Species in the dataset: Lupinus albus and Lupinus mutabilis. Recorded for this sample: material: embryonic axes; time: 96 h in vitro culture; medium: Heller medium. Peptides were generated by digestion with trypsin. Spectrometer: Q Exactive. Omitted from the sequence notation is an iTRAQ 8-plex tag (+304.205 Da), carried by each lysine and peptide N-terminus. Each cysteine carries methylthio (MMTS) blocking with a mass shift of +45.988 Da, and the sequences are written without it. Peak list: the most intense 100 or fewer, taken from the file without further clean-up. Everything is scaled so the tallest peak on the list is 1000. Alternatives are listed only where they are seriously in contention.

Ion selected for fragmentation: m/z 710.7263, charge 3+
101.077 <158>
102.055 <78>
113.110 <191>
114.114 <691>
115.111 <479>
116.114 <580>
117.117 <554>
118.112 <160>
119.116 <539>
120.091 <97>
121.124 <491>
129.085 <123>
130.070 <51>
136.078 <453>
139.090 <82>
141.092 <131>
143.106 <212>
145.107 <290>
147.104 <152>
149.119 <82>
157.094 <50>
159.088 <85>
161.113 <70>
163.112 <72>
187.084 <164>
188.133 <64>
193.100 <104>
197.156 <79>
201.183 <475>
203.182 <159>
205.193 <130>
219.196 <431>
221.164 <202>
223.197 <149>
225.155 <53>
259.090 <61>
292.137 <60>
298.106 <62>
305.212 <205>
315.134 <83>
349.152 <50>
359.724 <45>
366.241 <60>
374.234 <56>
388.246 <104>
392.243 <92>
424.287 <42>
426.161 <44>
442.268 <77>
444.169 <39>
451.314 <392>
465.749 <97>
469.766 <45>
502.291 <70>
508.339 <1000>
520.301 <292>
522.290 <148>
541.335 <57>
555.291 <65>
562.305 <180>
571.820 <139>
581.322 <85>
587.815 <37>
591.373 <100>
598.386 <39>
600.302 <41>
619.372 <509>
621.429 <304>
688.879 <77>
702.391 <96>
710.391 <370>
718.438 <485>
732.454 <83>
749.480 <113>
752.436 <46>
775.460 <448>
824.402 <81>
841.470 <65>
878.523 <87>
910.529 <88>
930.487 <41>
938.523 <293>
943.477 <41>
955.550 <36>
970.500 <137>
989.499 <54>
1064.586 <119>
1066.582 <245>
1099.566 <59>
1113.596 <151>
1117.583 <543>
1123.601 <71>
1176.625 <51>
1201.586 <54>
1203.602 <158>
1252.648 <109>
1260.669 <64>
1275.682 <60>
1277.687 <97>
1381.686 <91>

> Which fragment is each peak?
ion	m/z
y1 +K	451.314
y2 +G	508.339
y4 +QL	749.480
y5 +E	878.523
y7 +GE	1064.586
b1 +S	392.243
b2 +Q	520.301
b3 +V	619.372
b4 +V	718.438
b5 +G	775.460
b6 +Y	938.523
b7 +Q	1066.582
b8 +G	1123.601
b9 +E	1252.648
b10 +E	1381.686
y4-NH3	732.454
y8-H2O^2	587.815
b2-H2O	502.291
a3	591.373
a6	910.529
int(EE)	259.090
int(GYQ)	349.152
int(QGEE)	444.169
imm E	102.055
tag ion	305.212
tag reporter	113.110
tag reporter	114.114
tag reporter	115.111
tag reporter	116.114
tag reporter	117.117
tag reporter	118.112
tag reporter	119.116

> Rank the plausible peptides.
SQVVGYQGEEQLGK
Assignment confidence: 0.99

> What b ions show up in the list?
b1, b2, b3, b4, b5, b6, b7, b8, b9 and b10.

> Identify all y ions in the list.
y1, y2, y4, y5 and y7.